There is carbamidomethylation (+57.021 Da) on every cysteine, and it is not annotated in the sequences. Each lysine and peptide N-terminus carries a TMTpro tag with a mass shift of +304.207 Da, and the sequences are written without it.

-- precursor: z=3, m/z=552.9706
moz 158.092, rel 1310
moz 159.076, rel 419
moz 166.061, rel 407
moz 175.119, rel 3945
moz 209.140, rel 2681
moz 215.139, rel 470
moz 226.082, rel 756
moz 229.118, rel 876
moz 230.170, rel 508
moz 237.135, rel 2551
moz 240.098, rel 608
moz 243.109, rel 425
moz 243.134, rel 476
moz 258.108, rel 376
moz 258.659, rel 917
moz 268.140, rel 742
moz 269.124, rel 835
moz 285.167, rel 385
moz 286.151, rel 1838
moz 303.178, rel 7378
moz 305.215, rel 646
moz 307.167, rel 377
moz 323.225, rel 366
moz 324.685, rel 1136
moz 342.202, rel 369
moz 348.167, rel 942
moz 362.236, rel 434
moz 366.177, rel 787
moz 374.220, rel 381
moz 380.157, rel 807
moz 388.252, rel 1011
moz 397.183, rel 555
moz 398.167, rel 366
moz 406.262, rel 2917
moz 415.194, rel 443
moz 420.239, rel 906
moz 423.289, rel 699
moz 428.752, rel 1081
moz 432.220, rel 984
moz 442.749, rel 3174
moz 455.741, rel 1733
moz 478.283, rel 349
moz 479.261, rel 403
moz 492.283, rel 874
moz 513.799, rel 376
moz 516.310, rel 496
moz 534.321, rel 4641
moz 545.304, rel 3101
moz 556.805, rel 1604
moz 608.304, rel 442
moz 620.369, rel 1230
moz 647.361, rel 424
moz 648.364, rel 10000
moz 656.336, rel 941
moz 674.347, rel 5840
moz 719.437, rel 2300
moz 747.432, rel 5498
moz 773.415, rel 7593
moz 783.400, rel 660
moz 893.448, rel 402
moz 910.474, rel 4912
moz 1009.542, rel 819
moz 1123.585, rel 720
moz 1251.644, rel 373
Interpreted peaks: y1 (175.12), y2 (303.18), y3 (432.22), y4 (545.30), y5 (674.35), y6 (773.42), y7 (910.47), y7^2+ (455.74), y8 (1009.54), y9 (1123.59), y10 (1251.64), b1 (406.26), b2 (534.32), b3 (648.36), b4 (747.43), b5^2+ (442.75), b6^2+ (492.28), b7^2+ (556.81), y1-NH3 (158.09), y2-H2O (285.17), y2-NH3 (286.15), y3-NH3 (415.19), y5-H2O (656.34), y7-NH3 (893.45), b2-H2O (516.31), a3 (620.37), a4 (719.44), int(VH-CO) (209.14), int(EI-CO) (215.14), int(VE) (229.12), int(VH) (237.14), int(EQ-H2O) (240.10), int(QN) (243.11), int(EI) (243.13), int(EQ) (258.11), int(VEI) (342.20), int(HVE-H2O) (348.17), int(HVE) (366.18), int(HVEI) (479.26), whole tag (305.22)
Interpretation: TQNVHVEIEQR
Est. probability: 99%
Theoretical neutral mass: 1655.8916 Da; Precursor mass error: -1.0 ppm; Bond coverage: 10 of 10; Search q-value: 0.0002; Protein: Myosin phosphatase Rho-interacting protein (Mprip, Q9ERE6); Protein's organism: Rattus norvegicus; Observed mass: 1655.890 Da; Order taken from the database: none

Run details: The sample comes from Rattus norvegicus. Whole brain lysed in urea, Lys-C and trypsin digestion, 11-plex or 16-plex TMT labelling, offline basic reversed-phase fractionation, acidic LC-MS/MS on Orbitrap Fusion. Conditions of this sample: material: whole brain. Protease for the digest: trypsin. MS/MS on Orbitrap Fusion, fragmentation by HCD.